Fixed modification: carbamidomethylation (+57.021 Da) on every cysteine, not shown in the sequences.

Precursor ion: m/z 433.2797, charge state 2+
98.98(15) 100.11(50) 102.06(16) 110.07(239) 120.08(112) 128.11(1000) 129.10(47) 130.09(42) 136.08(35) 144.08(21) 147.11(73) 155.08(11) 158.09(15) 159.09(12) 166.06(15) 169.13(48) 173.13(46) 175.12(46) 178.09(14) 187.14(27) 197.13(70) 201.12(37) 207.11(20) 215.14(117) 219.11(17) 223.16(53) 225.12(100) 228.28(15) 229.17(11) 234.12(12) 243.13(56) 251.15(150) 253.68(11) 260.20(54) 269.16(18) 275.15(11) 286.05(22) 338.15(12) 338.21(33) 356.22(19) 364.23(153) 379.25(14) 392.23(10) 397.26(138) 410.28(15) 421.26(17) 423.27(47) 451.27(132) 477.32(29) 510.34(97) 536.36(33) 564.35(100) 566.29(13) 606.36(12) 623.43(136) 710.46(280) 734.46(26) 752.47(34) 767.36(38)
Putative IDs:
1. (ac)-ISLLHLK 0.85
Modifications: acetylation on the N-terminus
Elemental formula: C41H72N10O10
Monoisotopic mass: 864.5433 Da
Matched intensity: 76%
Bonds covered: 6 of 6
Order taken from the database: none
Peaks accounted for: 147.11 (y1) | 260.20 (y2) | 397.26 (y3) | 510.34 (y4) | 623.43 (y5) | 710.46 (y6) | 243.13 (b2) | 356.22 (b3) | 606.36 (b5) | 129.10 (y1-H2O) | 130.09 (y1-NH3) | 379.25 (y3-H2O) | 225.12 (b2-H2O) | 338.21 (b3-H2O) | 128.11 (a1) | 215.14 (a2) | 173.13 (internal-SL-CO) | 201.12 (internal-SL) | 223.16 (internal-LH-CO) | 251.15 (internal-LH) | 364.23 (internal-LLH) | 451.27 (internal-SLLH) | 477.32 (internal-LLHL) | 110.07 (Imm-H)

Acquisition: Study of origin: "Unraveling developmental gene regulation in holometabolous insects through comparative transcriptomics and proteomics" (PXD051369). Biological source: Bombyx mori. Sample details: material: whole animal; time: egg, freshly laid (white); stage: egg. The peptides result from digestion with trypsin. The mass spectrometer used was Orbitrap Exploris 480, with HCD as the fragmentation method.